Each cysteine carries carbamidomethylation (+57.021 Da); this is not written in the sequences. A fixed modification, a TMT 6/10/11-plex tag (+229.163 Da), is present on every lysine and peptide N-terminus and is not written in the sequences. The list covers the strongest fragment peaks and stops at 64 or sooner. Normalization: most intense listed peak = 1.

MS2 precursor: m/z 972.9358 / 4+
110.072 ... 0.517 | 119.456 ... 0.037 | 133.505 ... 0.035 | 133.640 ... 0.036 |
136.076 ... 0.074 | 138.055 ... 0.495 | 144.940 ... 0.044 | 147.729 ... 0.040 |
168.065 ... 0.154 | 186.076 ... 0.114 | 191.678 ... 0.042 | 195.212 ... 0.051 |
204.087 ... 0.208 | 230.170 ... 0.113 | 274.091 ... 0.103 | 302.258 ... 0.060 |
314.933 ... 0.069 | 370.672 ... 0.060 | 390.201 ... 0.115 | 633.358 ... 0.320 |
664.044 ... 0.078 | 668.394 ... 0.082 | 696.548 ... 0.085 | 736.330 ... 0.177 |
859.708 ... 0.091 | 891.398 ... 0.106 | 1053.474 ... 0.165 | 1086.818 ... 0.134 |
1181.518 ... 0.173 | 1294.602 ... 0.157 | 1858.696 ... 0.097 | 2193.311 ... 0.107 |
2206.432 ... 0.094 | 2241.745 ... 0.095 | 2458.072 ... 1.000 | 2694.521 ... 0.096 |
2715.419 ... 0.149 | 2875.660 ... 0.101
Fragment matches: {"633.358": "y3 +PCK", "2458.072": "y18", "390.201": "b1 +C", "736.330": "b4 +VCS", "1053.474": "b7 +PGY", "1181.518": "b8 +Q", "1294.602": "b9 +L", "110.072": "imm(H)", "136.076": "imm(Y)", "230.170": "whole tag"}
Leading candidate: CVCSPGYQLHPSQAYCTDDNECLRDPCK
Confidence: 0.90
Formula: C155[13C]8H252N44[15N]2O54S5
Monoisotopic mass: 3887.7200 Da
Matched intensity: 50%
Bonds covered: 7 of 27
Taxon: Homo sapiens
Neutral mass: 3887.714 Da
Residues whose order the peaks leave open: V2-S4, P5-Y7, P11-D25, P26-K28

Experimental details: The sample derives from Homo sapiens. The study examines early signaling and protein abundance changes during epithelial-mesenchymal transition of human induced pluripotent stem cell-derived retinal pigment epithelium monolayers. EMT was induced by enzymatic dissociation or by co-treatment with TGF-beta and TNF-alpha, and the proteome and phosphoproteome were measured at 1 hour and 12 hours. Ten samples were multiplexed with TMT 10-plex. Recorded for this sample: strain: hiPSC-derived retinal pigment epithelium (from IMR-90 fibroblast iPSCs); material: cells. Digestion of the proteins employed trypsin. Measured on Q Exactive. Peaks come from MaxQuant's processed lists, in which most multiply charged fragments are given as 1+.